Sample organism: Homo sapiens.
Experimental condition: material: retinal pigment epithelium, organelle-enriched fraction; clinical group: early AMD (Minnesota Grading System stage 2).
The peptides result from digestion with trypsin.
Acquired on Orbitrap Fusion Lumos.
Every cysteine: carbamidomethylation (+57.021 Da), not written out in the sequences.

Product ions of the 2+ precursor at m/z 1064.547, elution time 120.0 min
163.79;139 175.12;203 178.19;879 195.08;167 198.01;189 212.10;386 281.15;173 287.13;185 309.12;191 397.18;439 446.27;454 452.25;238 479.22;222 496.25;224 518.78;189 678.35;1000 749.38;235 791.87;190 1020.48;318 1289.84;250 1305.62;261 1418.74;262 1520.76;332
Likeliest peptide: none found